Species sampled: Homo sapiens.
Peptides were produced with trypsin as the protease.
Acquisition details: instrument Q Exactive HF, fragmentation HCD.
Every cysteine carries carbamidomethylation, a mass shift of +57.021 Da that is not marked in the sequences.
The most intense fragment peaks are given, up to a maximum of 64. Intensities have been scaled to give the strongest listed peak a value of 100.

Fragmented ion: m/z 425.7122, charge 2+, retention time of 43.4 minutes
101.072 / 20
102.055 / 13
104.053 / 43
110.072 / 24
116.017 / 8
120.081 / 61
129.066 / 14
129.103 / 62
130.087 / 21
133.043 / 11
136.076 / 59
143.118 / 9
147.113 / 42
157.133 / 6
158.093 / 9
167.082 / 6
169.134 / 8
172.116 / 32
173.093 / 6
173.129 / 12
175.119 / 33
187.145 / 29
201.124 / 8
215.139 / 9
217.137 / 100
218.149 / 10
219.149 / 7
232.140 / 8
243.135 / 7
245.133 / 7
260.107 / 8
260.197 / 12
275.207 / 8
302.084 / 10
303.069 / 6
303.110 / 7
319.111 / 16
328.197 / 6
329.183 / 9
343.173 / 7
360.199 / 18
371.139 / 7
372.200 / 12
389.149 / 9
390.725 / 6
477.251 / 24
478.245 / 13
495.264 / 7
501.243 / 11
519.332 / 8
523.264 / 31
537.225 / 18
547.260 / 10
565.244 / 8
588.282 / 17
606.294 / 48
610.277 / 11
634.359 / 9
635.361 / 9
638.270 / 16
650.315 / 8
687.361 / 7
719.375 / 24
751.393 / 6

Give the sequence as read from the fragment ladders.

The neutral mass of the precursor (m/z 425.7122, 2+) is 849.410 Da.

Here is the y series, read from the C-terminus and starting from water plus a proton (19.018):
y1 147.113: +128.095 = K
y2 218.149: +71.036 = A
y4 477.251: +259.102 = possibly C(+57.02) + V, or M + Q (order not shown)
y5 606.294: +129.043 = E
y6 719.375: +113.081 = L/I
Subtracting the last y ion from MH+: 131.04 = M

These singly charged ions give only part of the sequence: MLE<gap 259.102>AK. Mass does not tell L from I, so L stands for either.

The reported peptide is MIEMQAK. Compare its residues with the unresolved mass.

259.102 Da is MQ, whose residues add up to 259.099.
Peptide mass: 849.409 Da (calculated).

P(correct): 0.99
Marked peaks: {"101.07": "immonium Q", "102.06": "immonium E", "104.05": "immonium M", "129.10": "y1-18", "130.09": "y1-17", "147.11": "y1", "201.12": "y2-17", "217.14": "a2", "218.15": "y2", "245.13": "b2", "328.20": "y3-18", "329.18": "y3-17", "371.14": "internal EMQ-18", "389.15": "internal EMQ", "477.25": "y4", "588.28": "y5-18", "606.29": "y5", "719.38": "y6"}
Probably mixed in: RYGTCIYQGR (3+), giving y1 175.12, y2 232.14, y3 360.20, b4 478.25, y4 523.26, b5 638.27